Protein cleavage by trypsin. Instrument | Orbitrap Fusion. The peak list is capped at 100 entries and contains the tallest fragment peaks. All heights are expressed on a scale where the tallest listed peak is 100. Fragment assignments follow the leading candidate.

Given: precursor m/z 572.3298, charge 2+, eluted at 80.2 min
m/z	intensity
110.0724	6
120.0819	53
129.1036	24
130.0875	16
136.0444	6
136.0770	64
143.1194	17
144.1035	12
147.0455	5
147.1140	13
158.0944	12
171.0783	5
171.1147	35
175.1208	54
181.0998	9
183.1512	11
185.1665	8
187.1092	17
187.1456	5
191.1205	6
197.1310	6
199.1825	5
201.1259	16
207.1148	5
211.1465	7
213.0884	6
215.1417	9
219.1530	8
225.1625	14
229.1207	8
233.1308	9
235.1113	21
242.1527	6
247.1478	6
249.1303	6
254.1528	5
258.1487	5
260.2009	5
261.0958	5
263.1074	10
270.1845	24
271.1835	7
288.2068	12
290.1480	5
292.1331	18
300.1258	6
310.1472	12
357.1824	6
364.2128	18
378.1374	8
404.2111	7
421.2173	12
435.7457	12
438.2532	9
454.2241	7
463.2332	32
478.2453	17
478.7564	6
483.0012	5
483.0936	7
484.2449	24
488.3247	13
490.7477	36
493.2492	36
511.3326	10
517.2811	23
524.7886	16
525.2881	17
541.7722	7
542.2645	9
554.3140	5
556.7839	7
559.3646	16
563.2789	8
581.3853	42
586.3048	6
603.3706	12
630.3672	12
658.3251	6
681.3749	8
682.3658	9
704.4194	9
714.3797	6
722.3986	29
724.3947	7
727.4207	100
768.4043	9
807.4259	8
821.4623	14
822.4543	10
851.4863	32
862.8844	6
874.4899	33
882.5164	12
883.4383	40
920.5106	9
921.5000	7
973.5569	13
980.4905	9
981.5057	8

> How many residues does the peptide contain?
Residues: 11.

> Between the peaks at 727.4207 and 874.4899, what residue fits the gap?
Taking the difference yields 147.0692, in agreement with phenylalanine (F), residue mass 147.0684.

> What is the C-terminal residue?
R, that is, arginine.

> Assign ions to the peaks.
175.12 = y1, 290.15 = y2, 517.28 = y5, 630.37 = y6, 727.42 = y7, 364.21 = y7++, 874.49 = y8, 973.56 = y9, 171.11 = b2, 270.18 = b3, 158.09 = y1-NH3, 143.12 = a2, 120.08 = imm(F)

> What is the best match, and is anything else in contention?
VAVFPIGIGDR
ID confidence: confident, 99%

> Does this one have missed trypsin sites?
Count: 0.